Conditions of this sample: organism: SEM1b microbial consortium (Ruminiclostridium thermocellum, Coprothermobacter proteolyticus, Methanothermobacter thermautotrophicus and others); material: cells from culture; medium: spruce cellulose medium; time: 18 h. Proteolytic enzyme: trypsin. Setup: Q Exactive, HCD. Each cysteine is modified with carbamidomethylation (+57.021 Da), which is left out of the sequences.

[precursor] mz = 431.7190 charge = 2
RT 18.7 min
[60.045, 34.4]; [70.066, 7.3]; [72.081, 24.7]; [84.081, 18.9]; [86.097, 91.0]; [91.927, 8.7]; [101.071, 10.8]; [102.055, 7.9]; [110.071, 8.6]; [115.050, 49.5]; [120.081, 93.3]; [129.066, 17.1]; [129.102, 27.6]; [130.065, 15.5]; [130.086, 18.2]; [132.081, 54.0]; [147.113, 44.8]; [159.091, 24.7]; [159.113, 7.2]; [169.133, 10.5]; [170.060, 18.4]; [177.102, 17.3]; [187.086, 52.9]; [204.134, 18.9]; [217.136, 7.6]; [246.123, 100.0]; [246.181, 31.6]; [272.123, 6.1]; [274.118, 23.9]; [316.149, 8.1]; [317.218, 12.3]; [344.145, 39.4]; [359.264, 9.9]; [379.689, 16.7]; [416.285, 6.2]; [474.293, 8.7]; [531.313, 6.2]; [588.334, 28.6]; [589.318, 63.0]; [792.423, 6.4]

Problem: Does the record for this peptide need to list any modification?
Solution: Modifications to report: none.

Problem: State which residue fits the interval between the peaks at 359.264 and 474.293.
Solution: Spacing 115.029 -> aspartate (D), residue mass 115.027.

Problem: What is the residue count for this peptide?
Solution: 7 residues.

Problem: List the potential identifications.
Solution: SWDDIVK
Reliability: 0.99

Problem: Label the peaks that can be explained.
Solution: a2+ at 246.12, immonium L/I at 86.10, y5+ at 589.32, y1+ at 147.11, internal DDI at 344.15, a1+ at 60.05, y2+ at 246.18, y1-H2O+ at 129.10, immonium W at 159.09, immonium V at 72.08, b2+ at 274.12, immonium K-NH3 at 84.08, y1-NH3+ at 130.09, y6-NH3++ at 379.69, y3+ at 359.26, y4+ at 474.29
Another precursor seems to contribute: AGFGDVIGK (2+), giving b2+ at 129.07, y2+ at 204.13, y3+ at 317.22, y4+ at 416.29, y5+ at 531.31, y6+ at 588.33, y8+ at 792.42